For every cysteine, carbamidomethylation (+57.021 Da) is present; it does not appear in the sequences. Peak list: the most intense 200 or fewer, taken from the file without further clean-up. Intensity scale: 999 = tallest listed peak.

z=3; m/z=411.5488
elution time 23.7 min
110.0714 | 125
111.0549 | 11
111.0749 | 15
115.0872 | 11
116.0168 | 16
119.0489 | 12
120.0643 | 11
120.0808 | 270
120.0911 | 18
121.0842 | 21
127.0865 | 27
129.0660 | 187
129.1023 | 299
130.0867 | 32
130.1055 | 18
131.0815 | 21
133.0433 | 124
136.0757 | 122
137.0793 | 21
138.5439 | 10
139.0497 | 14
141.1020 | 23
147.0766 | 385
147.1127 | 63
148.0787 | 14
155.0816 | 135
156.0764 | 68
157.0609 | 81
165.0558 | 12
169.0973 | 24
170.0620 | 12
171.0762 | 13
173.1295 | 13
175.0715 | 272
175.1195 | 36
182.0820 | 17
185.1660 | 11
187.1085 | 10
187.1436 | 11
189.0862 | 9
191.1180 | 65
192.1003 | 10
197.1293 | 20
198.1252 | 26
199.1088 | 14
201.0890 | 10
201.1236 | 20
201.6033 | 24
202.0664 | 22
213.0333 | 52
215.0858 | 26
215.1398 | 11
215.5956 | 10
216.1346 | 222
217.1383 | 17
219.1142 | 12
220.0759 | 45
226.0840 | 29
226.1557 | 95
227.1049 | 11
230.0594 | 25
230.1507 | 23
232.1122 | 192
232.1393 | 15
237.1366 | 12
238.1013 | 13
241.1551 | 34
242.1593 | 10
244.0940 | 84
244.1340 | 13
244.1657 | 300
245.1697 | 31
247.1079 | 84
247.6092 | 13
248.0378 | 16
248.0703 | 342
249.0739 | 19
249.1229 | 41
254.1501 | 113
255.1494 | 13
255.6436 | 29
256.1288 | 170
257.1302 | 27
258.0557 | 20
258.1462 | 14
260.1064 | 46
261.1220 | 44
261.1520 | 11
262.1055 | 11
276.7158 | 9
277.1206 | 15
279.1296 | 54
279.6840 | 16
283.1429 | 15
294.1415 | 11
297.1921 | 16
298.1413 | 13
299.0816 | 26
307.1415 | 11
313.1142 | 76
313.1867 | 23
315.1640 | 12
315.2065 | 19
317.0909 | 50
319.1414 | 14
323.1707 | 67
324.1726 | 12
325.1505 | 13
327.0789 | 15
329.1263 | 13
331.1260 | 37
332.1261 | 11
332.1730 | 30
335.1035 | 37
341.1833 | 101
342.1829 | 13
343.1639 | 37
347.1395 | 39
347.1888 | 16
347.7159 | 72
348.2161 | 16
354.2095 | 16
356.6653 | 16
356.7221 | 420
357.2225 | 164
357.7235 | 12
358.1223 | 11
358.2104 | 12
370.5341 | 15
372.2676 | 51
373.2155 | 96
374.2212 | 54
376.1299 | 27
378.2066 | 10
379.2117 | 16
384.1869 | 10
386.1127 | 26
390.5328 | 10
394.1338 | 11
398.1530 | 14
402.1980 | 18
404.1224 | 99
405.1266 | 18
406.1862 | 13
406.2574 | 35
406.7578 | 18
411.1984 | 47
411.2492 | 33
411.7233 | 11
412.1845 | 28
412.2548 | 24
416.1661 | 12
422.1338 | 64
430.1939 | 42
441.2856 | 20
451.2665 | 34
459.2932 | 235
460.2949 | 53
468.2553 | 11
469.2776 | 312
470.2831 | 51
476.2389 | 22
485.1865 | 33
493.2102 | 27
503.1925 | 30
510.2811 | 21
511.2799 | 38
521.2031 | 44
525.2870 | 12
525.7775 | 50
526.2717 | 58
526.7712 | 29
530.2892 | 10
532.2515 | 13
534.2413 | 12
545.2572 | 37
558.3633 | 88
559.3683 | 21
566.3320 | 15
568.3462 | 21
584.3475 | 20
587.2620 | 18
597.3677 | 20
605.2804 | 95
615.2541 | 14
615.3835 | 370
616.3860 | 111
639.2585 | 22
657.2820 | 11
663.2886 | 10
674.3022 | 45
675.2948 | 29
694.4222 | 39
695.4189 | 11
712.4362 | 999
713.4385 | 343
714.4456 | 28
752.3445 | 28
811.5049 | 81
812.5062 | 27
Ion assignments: 147.1127: y1; 244.1657: y2; 459.2932: y4; 230.1507: y4²⁺; 558.3633: y5; 279.6840: y5²⁺; 615.3835: y6; 712.4362: y7; 356.7221: y7²⁺; 811.5049: y8; 406.2574: y8²⁺; 175.0715: b2; 262.1055: b3; 422.1338: b4; 521.2031: b5; 129.1023: y1-H2O; 130.0867: y1-NH3; 226.1557: y2-H2O; 441.2856: y4-H2O; 597.3677: y6-H2O; 694.4222: y7-H2O; 347.7159: y7-H2O²⁺; 157.0609: b2-H2O; 244.0940: b3-H2O; 404.1224: b4-H2O; 503.1925: b5-H2O; 147.0766: a2; 493.2102: a5; 127.0865: int. PG-CO; 155.0816: int. PG; 169.0973: int. VS-H2O; 187.1085: int. VS; 197.1293: int. VP; 198.1252: int. SK-H2O; 216.1346: int. SK; 220.0759: int. SC-CO; 230.0594: int. SC-H2O; 232.1122: int. CV-CO; 248.0703: int. SC; 254.1501: int. VPG; 260.1064: int. CV; 313.1867: int. SKP; 317.0909: int. SSC-H2O; 329.1263: int. SCV-H2O; 335.1035: int. SSC; 341.1833: int. PGVS; 347.1395: int. SCV; 412.2548: int. VSKP; 469.2776: int. PGVSK; 566.3320: int. PGVSKP; 133.0433: imm. C(cam); 130.1055: y1-H2O isotope; 148.0787: a2 isotope; 217.1383: int. SK isotope; 245.1697: y2 isotope; 249.0739: int. SC isotope; 342.1829: int. PGVS isotope; 348.2161: y7-H2O²⁺ isotope; 357.2225: y7²⁺ isotope; 357.7235: y7²⁺ 2nd isotope; 405.1266: b4-H2O isotope; 406.7578: y8²⁺ isotope; 460.2949: y4 isotope; 470.2831: int. PGVSK isotope; 559.3683: y5 isotope; 616.3860: y6 isotope; 713.4385: y7 isotope; 714.4456: y7 2nd isotope; 812.5062: y8 isotope
Peptide call: SSSCVPGVSKPK (99%)
Molecular formula: C51H89N15O18S
Explained intensity: 65%
Bonds covered: 9 of 11
Species: Danio rerio
Measured neutral mass: 1231.625 Da
Cleavage: one end was not made by the enzyme

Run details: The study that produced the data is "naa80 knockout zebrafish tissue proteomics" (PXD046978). Taxon: Danio rerio. Experimental condition: material: gut; genotype: wild type. Digested with trypsin. Data were collected with HCD fragmentation on Orbitrap Exploris 480.